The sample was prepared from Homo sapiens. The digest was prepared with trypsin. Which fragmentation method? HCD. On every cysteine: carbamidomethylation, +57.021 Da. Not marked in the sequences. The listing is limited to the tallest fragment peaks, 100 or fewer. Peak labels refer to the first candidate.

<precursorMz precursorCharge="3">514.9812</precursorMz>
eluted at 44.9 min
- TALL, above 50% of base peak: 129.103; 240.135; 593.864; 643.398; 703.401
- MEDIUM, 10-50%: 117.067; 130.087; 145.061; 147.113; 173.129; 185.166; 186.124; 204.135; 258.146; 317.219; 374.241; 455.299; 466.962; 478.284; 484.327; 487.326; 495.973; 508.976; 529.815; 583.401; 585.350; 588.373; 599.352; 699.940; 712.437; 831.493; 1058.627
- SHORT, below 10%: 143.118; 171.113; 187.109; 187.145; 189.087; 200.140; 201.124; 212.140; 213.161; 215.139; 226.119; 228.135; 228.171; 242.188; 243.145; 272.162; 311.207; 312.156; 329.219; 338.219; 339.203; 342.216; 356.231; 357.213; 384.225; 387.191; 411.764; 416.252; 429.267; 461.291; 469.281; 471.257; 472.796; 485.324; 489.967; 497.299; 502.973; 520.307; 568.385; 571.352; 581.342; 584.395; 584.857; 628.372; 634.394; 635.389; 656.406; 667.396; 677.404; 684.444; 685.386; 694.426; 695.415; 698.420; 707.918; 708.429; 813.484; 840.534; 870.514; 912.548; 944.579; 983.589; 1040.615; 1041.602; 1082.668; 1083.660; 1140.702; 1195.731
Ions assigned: y1 (147.113); y2 (204.135); y3 (317.219); y4 (374.241); y5 (487.326); y6 (588.373); y7 (703.401); y8 (831.493); y8 2+ (416.252); y9 (944.579); y9 2+ (472.796); y10 (1058.627); y10 2+ (529.815); y11 2+ (593.864); y12 2+ (643.398); y12 3+ (429.267); y13 2+ (699.940); y13 3+ (466.962); y14 3+ (495.973); b2 (145.061); b3 (258.146); b4 (357.213); b6 (599.352); b7 (712.437); b8 (840.534); b9 2+ (478.284); b11 2+ (585.350); y1-H2O (129.103); y1-NH3 (130.087); y2-H2O (186.124); y2-NH3 (187.109); y4-H2O (356.231); y6-NH3 (571.352); y7-H2O (685.386); y8-H2O (813.484); y10-H2O (1040.615); y10-NH3 (1041.602); y11-H2O 2+ (584.857); y12-H2O 2+ (634.394); b3-H2O (240.135); b4-H2O (339.203); b6-H2O (581.342); b7-H2O (694.426); b7-NH3 (695.415); b8-H2O 2+ (411.764); b9-H2O 2+ (469.281); a2 (117.067); a4 (329.219); a7 (684.444); prec-H2O 3+ (508.976); int LG-CO (143.118); int LG (171.113); int SL-CO (173.129); int LV-CO (185.166); int TL-CO (187.145); int NL-CO (200.140); int SL (201.124); int LV (213.161); int TL (215.139); int NL (228.135); int VK (228.171); int LK (242.188); int KN (243.145); int TLG (272.162); int VKN (342.216); int DTLG (387.191); int LVKN (455.299); int NLKD (471.257); int KNLK (484.327)
What it could be:
* GSLVKNLKDTLGLGK	99%
Elemental formula: C68H123N19O21
Calculated monoisotopic mass: 1541.9141 Da
Precursor error: +5.0 ppm
Share of listed intensity explained: 90%
Bond coverage: 14 of 14
Protein match: Cytoplasmic protein NCK2 (NCK2, O43639)
Precursor neutral mass: 1541.922 Da